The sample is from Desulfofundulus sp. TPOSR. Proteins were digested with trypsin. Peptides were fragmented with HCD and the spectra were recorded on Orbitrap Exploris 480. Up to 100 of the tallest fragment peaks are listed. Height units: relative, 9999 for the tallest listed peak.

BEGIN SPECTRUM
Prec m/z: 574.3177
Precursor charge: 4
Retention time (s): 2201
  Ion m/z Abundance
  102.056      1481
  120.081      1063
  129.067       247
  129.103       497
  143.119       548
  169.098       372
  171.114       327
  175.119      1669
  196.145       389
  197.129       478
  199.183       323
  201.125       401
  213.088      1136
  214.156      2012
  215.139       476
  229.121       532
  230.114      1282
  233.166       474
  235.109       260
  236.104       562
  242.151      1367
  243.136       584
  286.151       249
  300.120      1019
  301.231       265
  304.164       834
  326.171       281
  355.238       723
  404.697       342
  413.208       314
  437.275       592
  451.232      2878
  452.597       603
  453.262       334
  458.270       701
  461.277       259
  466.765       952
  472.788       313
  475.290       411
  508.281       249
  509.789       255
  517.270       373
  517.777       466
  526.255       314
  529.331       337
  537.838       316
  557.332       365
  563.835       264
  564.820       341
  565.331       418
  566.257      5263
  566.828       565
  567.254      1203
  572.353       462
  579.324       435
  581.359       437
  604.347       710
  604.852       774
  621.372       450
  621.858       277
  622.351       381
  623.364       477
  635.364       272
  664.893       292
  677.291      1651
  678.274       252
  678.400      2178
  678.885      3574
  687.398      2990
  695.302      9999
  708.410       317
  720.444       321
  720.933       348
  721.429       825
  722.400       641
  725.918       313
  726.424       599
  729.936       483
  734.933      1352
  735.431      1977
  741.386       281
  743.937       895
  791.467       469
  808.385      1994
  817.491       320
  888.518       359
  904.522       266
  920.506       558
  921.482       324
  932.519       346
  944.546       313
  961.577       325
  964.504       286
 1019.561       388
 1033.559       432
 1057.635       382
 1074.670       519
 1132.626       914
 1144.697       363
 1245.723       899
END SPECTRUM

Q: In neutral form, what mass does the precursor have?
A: Evaluating 4 × (m/z − 1.00728) gives 2293.242 Da.

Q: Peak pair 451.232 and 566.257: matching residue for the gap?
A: Peak-to-peak difference 115.025; matches asparagine (N) with deamidation, residue mass 115.027.

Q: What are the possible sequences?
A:
1. QILVEKHLISPDLLEN[Deamidated]FER (prob. 99%)

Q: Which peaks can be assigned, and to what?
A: 102.056 [imm(E)]; 120.081 [imm(F)]; 175.119 [y1]; 201.125 [internal IS]; 213.088 [internal PD]; 214.156 [a2]; 215.139 [internal LE-CO]; 229.121 [internal VE]; 242.151 [b2]; 243.136 [internal LE]; 286.151 [y2-H2O]; 300.120 [internal SPD]; 304.164 [y2]; 326.171 [internal PDL]; 355.238 [b3]; 404.697 [y6^2]; 413.208 [internal ISPD]; 437.275 [b4-NH3]; 451.232 [y3]; 472.788 [b8-NH3^2]; 529.331 [b9-NH3^2]; 537.838 [b9^2]; 565.331 [b5-H2O]; 566.257 [y4]; 572.353 [b10-H2O^2]; 581.359 [b10^2]; 621.372 [b11-NH3^2]; 677.291 [y5-H2O]; 678.274 [y5-NH3]; 678.400 [b12-H2O^2]; 678.885 [b12-NH3^2]; 687.398 [b12^2]; 695.302 [y5]; 734.933 [b13-H2O^2]; 735.431 [b13-NH3^2]; 743.937 [b13^2]; 791.467 [b14-H2O^2]; 808.385 [y6]; 921.482 [y7]; 961.577 [b8]; 1057.635 [b9-NH3]; 1074.670 [b9]

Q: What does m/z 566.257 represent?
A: Ion y4 is the peak at m/z 566.257: the last 4 residues (NFER), charge 1+.